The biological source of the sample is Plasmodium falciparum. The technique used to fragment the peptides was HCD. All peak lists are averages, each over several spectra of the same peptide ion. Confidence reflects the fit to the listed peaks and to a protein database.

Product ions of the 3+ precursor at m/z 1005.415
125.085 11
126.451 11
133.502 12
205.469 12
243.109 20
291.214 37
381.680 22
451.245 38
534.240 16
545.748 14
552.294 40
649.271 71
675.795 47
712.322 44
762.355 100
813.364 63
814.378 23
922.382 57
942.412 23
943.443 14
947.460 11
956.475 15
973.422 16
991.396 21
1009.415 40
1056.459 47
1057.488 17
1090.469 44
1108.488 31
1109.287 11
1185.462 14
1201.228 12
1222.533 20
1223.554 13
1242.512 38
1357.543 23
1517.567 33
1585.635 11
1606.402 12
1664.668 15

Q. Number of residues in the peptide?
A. Peptide length = 22 residues.

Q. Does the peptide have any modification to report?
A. Modified: yes (an iTRAQ 4-plex tag on the N-terminus, carbamidomethylation on C1, carbamidomethylation on C6, carbamidomethylation on C12, carbamidomethylation on C19, carbamidomethylation on C21 and an iTRAQ 4-plex tag on K22).

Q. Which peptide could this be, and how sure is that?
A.
1. (+144.10)-C(+57.02)TQDIC(+57.02)SVNQFC(+57.02)DGENETC(+57.02)TC(+57.02)K(+144.10) (confidence 99%)

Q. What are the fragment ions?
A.
762.355: b(5)
649.271: b(4)
813.364: y(5)
922.382: b(6)
1056.459: y(7)
712.322: y(4)
1090.469: b(8)-18
1009.415: b(7)
552.294: y(3)
1242.512: y(9)
451.245: y(2)
291.214: y(1)
1517.567: y(11)
1108.488: b(8)
942.412: y(6)
1357.543: y(10)
814.378: y(5) iso1
991.396: b(7)-18
1222.533: b(9)
243.109: NQ internal
534.240: b(3)
1664.668: y(12)
1223.554: b(9) iso1

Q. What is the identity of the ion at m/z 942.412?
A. The peak at m/z 942.412 comes from y(6), that is, the last 6 residues (ETCTCK), charge 1+.

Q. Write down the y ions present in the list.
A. y1, y2, y3, y4, y5, y6, y7, y9, y10, y11 and y12.

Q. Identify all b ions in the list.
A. b3, b4, b5, b6, b7, b8 and b9.

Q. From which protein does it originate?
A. Rh5-interacting protein (RIPR, O97302), residues 288 to 309.